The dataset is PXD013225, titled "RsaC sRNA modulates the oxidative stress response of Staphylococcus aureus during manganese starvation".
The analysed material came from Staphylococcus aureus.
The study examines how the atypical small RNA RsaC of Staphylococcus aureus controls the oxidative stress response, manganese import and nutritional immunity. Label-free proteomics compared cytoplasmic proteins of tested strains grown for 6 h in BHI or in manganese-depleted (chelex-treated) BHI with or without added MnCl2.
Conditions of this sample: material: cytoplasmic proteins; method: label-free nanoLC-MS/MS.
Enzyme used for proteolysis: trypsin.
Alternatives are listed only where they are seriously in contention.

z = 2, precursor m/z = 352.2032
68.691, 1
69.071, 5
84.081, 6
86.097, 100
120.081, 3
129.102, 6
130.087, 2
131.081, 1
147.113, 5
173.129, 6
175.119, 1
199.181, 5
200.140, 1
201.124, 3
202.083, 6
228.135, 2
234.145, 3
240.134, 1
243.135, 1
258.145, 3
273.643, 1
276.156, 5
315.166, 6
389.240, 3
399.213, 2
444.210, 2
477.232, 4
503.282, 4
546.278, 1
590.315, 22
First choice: SLGEGIK
Posterior probability: 0.75
Close rivals: LSGEGIK (0.05)
Observed mass: 702.392 Da
Peak annotations (best match): 84.081 immonium K-NH3; 86.097 immonium L/I; 129.102 y1-H2O; 130.087 y1-NH3; 147.113 y1; 173.129 a2; 201.124 b2; 240.134 b3-H2O; 258.145 b3; 444.210 b5; 503.282 y5